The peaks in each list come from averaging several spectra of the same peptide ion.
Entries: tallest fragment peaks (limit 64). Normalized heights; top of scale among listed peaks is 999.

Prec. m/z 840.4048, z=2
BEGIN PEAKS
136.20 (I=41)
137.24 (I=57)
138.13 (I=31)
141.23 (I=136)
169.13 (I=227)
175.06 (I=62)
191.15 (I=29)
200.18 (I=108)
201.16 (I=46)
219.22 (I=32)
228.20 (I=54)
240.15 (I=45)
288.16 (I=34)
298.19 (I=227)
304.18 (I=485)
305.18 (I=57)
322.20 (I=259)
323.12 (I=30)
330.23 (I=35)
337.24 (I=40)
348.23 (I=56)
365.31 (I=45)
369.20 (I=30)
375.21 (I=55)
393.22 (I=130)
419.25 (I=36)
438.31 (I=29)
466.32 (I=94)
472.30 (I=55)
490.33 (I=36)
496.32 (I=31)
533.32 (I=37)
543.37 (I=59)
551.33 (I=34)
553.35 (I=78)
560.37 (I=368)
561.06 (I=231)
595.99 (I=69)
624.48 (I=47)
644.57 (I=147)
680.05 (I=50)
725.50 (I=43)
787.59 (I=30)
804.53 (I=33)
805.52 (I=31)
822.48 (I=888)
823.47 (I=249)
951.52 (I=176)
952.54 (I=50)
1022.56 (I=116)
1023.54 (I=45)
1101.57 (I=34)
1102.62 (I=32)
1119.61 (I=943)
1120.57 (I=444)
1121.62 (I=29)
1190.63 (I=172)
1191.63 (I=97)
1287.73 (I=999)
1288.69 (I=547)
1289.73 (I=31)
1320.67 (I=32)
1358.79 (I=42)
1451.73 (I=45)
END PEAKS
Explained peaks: b3-H2O 304.18, b3 322.20, a4 365.31, b4-H2O 375.21, b4 393.22, b5-H2O 472.30, b5 490.33, y4 496.32, a6 533.32, b6-H2O 543.37, y5 553.35, y11++ 560.37, y12++ 595.99, y6 624.48, y13++ 644.57, y14++ 680.05, y7 725.50, y8-H2O 804.53, y8 822.48, y8 isotope 823.47, y9 951.52, y9 isotope 952.54, y10 1022.56, y10 isotope 1023.54, y11-H2O 1101.57, y11 1119.61, y11 isotope 1120.57, y12 1190.63, y12 isotope 1191.63, y13 1287.73, y13 isotope 1288.69, y14 1358.79
Proposed peptide: SSFAPAPAEPTAGSFSR
Est. probability: 99%
Modified residues: none; Calculated mass: 1678.7951 Da; Bond coverage: 11 of 16

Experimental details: The sample under study is from Zea mays. The peptide ions were fragmented by HCD. MS2 resolution: low (0.5 m/z tolerance).